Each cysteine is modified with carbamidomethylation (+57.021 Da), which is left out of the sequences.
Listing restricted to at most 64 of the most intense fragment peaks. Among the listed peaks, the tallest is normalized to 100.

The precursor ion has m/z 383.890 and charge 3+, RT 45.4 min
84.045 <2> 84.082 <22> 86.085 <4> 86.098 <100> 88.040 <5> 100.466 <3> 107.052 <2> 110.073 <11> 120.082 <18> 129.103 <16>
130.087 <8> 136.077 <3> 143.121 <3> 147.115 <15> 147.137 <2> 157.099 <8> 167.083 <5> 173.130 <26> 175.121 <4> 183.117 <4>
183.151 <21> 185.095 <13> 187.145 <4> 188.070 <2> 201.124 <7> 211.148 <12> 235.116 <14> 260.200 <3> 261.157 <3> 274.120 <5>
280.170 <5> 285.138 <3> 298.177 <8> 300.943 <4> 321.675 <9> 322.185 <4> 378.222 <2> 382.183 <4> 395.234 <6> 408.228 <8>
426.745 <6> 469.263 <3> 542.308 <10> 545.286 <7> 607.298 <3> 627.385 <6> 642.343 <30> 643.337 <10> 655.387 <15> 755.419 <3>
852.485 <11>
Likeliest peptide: PSLPLPHFNK (0.99)
Modifications: none
Calculated mass: 1148.6342 Da
Matched intensity: 77%
Backbone bonds with an ion: 8 of 9
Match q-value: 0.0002
Protein match: WD repeat-containing protein 18 (WDR18, Q9BV38)
Organism: Homo sapiens
Order not shown by the fragments: P1-S2
Fragment assignments:
* 84.08 = imm. K-NH3
* 86.10 = imm. L/I
* 110.07 = imm. H
* 120.08 = imm. F
* 129.10 = y1-H2O
* 130.09 = y1-NH3
* 147.12 = y1
* 157.10 = a2
* 167.08 = b2-H2O
* 173.13 = int. SL-CO
* 183.12 = int. SL-H2O
* 183.15 = int. LP-CO
* 185.10 = b2
* 201.12 = int. SL
* 211.15 = int. LP
* 261.16 = y2
* 280.17 = b3-H2O
* 285.14 = int. HF
* 298.18 = b3
* 321.68 = y5^2
* 378.22 = y6^2
* 395.23 = b4
* 408.23 = y3
* 426.75 = y7^2
* 545.29 = y4
* 642.34 = y5
* 755.42 = y6
* 852.49 = y7

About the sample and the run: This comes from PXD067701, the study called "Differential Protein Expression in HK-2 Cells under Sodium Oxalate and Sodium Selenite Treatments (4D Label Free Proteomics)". Species sampled: Homo sapiens. Experimental condition: strain: HK-2; material: cells. The peptides come from proteins digested with trypsin. Precursors were fragmented using HCD; instrument: Q Exactive.